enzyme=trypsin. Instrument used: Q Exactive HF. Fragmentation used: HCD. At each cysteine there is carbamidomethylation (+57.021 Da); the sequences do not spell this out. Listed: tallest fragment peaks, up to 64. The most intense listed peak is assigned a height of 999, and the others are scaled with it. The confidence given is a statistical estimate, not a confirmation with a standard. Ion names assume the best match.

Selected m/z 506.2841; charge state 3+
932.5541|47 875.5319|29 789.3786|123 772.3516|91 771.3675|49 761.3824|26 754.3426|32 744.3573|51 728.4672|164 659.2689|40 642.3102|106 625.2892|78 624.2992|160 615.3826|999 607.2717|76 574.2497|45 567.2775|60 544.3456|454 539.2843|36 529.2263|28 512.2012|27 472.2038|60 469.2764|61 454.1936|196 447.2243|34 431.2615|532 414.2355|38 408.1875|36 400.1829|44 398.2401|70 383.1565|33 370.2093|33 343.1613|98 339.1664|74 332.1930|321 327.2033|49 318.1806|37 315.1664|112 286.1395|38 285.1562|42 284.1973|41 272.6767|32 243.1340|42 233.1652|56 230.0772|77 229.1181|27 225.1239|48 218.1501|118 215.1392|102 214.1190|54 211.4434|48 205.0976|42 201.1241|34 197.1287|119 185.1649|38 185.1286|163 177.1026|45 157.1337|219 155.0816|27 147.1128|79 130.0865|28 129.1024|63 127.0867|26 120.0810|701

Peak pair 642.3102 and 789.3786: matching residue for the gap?
The match is phenylalanine (F): gap 147.0684, residue mass 147.0684.

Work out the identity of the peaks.
* 147.1128 = y1
* 218.1501 = y2
* 332.1930 = y3
* 431.2615 = y4
* 544.3456 = y5
* 272.6767 = y5^2+
* 615.3826 = y6
* 728.4672 = y7
* 875.5319 = y8
* 932.5541 = y9
* 243.1340 = b2
* 472.2038 = b4
* 642.3102 = b6
* 789.3786 = b7
* 129.1024 = y1-H2O
* 130.0865 = y1-NH3
* 201.1241 = y2-NH3
* 315.1664 = y3-NH3
* 414.2355 = y4-NH3
* 225.1239 = b2-H2O
* 339.1664 = b3-H2O
* 454.1936 = b4-H2O
* 567.2775 = b5-H2O
* 624.2992 = b6-H2O
* 625.2892 = b6-NH3
* 771.3675 = b7-H2O
* 772.3516 = b7-NH3
* 215.1392 = a2
* 761.3824 = a7
* 157.1337 = IA-CO internal
* 177.1026 = GF-CO internal
* 185.1286 = IA internal
* 205.0976 = GF internal
* 214.1190 = VN internal
* 229.1181 = DL internal
* 230.0772 = ND internal
* 284.1973 = AIV internal
* 285.1562 = VNA internal
* 286.1395 = DLG internal
* 318.1806 = LGF internal
* 327.2033 = IVN internal
* 343.1613 = LND internal
* 398.2401 = AIVN internal
* 400.1829 = NDLG internal
* 120.0810 = Imm-F

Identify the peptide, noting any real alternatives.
{"ELNDLGFIAIVNAK": "99%"}

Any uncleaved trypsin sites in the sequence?
No.

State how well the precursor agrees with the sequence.
That is an error of +0.5 ppm, since the calculated m/z is 506.2838.